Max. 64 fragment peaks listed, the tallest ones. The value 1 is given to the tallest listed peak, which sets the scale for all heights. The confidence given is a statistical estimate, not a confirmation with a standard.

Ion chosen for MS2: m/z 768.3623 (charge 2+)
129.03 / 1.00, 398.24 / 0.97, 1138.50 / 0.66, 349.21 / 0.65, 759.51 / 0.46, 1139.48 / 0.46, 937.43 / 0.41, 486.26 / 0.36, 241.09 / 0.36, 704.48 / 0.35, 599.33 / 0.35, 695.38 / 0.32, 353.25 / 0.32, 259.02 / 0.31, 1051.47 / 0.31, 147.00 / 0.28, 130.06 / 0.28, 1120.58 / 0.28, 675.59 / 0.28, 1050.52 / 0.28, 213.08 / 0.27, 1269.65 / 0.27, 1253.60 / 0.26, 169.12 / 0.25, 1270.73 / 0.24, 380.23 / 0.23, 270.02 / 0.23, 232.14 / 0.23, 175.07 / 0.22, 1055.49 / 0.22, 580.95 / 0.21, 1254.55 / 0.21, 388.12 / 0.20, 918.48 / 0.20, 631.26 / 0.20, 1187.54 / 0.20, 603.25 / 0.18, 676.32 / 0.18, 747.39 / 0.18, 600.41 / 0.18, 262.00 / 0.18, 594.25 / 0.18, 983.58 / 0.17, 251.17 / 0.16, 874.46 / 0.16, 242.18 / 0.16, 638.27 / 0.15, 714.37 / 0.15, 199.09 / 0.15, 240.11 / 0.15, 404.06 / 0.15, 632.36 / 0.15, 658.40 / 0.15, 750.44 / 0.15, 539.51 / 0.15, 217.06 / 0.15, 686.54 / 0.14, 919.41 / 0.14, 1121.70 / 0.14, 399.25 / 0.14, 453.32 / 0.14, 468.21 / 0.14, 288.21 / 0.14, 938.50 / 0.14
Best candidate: KGPN[Deamidated]GYGFN[Deamidated]LHSDK
Match confidence: near certain
Other contenders: none in contention
Elemental formula: C68H98N18O23; Error: +3.1 ppm; Cleavages seen: 9 of 13; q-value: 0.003; Observed mass: 1534.710 Da; Residues the ladder does not order: G2-P3, G5-Y6, G7-F8, S12-D13
Peak identities:
y1: 147.00
b2-NH3: 169.12
y3: 349.21
b4-H2O: 380.23
b4: 398.24
b4 M+1: 399.25
y4-H2O: 468.21
y4: 486.26
b11^2: 594.25
y5: 599.33
y5 M+1: 600.41
b7-NH3: 658.40
b13^2 or y13-H2O^2: 695.38
y13^2: 704.48
y6: 714.37
prec-H2O^2: 759.51
y8: 918.48
b9: 937.43
b9 M+1: 938.50
b10: 1050.52
y10-H2O: 1120.58
y10-H2O M+1: 1121.70
y10: 1138.50
y10 M+1: 1139.48
b11: 1187.54
y11: 1253.60
y11 M+1: 1254.55

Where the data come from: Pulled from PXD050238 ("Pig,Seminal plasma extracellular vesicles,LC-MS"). This one is from Sus scrofa domesticus. The sample: strain: Yorkshire; material: seminal plasma extracellular vesicles; extract: ultracentrifugation-isolated vesicles, urea lysis, FASP trypsin digest. Digested with trypsin. Setup: Orbitrap Fusion, HCD. The fragment scans are low resolution (about ±0.5 m/z).